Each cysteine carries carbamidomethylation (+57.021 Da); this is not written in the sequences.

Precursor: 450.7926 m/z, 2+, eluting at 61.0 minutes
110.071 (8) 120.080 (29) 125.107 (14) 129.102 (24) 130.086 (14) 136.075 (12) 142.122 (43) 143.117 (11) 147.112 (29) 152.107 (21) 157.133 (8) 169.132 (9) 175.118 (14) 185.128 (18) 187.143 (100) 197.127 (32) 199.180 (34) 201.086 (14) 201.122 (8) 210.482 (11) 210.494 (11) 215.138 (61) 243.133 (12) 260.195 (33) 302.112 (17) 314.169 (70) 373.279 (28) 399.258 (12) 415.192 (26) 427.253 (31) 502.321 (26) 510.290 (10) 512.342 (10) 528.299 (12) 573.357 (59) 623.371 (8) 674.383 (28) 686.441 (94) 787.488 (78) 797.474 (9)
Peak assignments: 187.143 is a2, 686.441 is y6, 787.488 is y7, 314.169 is LAE internal, 215.138 is b2, 573.357 is y5, 260.195 is y2, 197.127 is b2-H2O, 427.253 is LAEL internal, 147.112 is y1, 373.279 is y3, 502.321 is y4, 129.102 is y1-H2O, 185.128 is LA internal, 201.086 is AE internal, 130.086 is y1-NH3, 399.258 is b4, 243.133 is EL internal, 528.299 is b5, 510.290 is b5-H2O, 157.133 is LA-CO internal, 623.371 is b6-H2O
Peptide call: LTLAELLK 0.99
Mods: none | Calculated mass: 899.5692 Da | Mass error: +1.6 ppm | Explained intensity: 71% | Bond coverage: 7 of 7

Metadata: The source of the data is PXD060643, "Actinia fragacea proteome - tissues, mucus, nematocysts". Source species: Actinia fragacea. Sample conditions: extract: SDT buffer protein extract, trypsin digest. The protease here was trypsin. The spectra were recorded on Q Exactive HF.